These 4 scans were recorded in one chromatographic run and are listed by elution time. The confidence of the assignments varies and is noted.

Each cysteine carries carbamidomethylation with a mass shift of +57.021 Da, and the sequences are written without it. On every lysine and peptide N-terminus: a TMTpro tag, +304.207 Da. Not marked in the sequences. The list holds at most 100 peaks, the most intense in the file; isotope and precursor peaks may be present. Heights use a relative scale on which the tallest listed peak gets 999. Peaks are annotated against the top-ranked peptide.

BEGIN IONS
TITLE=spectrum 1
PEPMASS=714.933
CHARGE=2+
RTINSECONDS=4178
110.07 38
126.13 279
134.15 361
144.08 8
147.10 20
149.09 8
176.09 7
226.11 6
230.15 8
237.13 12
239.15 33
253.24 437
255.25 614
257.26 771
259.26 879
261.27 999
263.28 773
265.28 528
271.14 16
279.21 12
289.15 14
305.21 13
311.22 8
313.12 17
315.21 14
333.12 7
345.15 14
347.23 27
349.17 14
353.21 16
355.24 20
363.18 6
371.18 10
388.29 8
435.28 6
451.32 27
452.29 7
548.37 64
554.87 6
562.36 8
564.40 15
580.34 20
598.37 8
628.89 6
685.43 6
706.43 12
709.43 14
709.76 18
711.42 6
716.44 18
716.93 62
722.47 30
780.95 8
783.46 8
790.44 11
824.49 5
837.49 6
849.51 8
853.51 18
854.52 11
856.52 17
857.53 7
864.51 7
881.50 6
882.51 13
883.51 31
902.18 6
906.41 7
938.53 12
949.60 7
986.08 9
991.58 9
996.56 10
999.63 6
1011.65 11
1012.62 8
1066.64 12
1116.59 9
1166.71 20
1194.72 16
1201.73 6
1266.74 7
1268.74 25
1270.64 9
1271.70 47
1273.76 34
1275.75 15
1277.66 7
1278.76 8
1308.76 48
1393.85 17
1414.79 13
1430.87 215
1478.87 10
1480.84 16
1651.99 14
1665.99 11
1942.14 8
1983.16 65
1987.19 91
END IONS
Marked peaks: none
Interpretation: no reliable match

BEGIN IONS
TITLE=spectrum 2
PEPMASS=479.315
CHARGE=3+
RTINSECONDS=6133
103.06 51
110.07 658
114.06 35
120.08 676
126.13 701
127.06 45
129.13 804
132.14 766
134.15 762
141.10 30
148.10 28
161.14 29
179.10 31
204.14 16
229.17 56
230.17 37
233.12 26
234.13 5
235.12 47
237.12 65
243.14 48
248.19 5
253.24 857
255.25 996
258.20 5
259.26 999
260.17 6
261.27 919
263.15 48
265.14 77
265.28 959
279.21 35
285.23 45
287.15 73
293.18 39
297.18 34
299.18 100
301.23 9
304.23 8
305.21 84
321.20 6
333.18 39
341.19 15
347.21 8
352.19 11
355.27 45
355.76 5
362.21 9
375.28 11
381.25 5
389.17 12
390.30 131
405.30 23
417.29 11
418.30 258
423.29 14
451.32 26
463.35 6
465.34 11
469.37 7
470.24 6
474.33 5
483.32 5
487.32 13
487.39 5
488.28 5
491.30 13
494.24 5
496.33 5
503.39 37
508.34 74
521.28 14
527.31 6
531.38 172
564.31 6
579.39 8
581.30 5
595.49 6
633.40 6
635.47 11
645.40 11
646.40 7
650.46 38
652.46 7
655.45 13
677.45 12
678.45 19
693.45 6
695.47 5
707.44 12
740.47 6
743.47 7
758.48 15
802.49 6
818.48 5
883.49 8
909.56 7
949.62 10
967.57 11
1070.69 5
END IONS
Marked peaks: y1 451.32 | y2 508.34 | y3 645.40 | y4 758.48 | b1 418.30 | b2 531.38 | b3 678.45 | y4-H2O 740.47 | a1 390.30 | a2 503.39 | a3 650.46 | imm H 110.07 | imm F 120.08 | cleaved tag 305.21 | tag reporter 126.13 | tag reporter 129.13 | tag reporter 132.14 | tag reporter 134.15 | y3+i 646.40
Interpretation: IIFLHGK
Conf.: 0.75
Also possible: other (0.25)

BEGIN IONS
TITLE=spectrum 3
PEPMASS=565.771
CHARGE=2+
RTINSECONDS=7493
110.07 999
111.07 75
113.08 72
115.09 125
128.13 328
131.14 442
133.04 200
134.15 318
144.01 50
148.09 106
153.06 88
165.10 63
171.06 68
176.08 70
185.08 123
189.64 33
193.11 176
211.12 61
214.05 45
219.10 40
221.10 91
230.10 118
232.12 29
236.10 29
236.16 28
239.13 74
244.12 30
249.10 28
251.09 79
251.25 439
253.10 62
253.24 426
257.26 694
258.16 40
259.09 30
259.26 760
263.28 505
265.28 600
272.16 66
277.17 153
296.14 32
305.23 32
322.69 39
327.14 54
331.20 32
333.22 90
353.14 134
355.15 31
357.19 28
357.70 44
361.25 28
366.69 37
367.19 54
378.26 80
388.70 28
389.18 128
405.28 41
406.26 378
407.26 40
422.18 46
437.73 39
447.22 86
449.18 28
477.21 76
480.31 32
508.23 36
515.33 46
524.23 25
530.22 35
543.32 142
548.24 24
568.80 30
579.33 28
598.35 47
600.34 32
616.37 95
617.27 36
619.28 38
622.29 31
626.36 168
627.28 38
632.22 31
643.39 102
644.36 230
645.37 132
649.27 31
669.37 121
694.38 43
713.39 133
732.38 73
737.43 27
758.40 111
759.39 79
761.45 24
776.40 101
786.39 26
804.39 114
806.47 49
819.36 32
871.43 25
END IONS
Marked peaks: none
Interpretation: unidentified

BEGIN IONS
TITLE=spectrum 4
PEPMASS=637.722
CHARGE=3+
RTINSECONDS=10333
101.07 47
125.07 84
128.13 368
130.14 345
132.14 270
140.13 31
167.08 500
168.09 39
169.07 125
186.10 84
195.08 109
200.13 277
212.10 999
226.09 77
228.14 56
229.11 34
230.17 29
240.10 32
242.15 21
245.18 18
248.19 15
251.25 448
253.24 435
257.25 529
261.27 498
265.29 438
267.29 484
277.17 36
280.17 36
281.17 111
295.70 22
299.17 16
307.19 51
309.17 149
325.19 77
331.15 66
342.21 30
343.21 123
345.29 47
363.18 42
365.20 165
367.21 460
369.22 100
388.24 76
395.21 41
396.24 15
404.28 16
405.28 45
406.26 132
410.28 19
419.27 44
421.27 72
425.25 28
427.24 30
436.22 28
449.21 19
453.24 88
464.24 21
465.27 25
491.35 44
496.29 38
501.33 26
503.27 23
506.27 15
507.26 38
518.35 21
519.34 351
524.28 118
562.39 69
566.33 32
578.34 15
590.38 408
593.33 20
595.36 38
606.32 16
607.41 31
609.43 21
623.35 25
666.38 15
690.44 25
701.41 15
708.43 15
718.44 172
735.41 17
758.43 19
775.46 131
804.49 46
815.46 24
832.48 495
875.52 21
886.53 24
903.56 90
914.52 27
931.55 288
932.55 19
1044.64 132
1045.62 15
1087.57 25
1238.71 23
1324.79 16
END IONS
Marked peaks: none
Interpretation: no confident match

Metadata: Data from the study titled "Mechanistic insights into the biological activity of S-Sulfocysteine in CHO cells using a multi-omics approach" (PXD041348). In terms of species, the sample is from Cricetulus griseus. The sample: run type: fraction series; strain: CHO-K1 GS; material: cells; extract: tryptic peptides, high pH reversed-phase fraction; fraction: fraction 4. Enzyme: trypsin. The peptides were measured on timsTOF Pro.